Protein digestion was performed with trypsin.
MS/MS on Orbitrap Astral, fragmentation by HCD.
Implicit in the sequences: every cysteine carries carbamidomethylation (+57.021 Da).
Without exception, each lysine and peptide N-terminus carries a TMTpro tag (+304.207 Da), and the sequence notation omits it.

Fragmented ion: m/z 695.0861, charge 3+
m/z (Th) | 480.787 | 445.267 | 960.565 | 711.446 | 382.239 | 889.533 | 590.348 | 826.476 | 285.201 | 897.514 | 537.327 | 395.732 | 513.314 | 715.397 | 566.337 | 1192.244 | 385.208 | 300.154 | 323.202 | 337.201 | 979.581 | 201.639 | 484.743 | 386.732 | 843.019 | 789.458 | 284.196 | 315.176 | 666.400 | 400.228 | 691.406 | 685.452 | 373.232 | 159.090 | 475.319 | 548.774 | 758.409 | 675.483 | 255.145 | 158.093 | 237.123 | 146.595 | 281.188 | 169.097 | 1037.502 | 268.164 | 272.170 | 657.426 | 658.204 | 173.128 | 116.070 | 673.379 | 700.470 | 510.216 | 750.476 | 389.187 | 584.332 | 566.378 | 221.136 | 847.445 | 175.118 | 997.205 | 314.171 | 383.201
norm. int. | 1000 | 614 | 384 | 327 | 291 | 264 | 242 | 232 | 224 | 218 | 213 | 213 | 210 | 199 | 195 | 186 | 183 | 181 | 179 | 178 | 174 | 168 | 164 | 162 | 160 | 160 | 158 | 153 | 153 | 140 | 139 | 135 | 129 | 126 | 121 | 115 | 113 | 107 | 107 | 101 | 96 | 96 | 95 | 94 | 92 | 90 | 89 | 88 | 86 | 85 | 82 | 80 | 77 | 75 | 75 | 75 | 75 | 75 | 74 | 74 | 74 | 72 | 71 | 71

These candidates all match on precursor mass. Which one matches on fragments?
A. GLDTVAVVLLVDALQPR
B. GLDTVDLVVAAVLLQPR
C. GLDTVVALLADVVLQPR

C; GLDTVVALLADVVLQPR. Matched b and y ions by option: 8 for A, 7 for B and 12 for C.

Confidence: 99%
Fragment assignments: 158.093 (y1-NH3), 175.118 (y1), 255.145 (y2-NH3), 272.170 (y2), 284.196 (internal-VAL), 300.154 (internal-LAD), 314.171 (internal-DVV), 383.201 (y3-NH3), 385.208 (internal-ADVV), 400.228 (y3), 475.319 (b2), 513.314 (y4), 590.348 (b3), 673.379 (b4-H2O), 691.406 (b4), 711.446 (y6), 826.476 (y7), 889.533 (b6), 897.514 (y8), 960.565 (b7)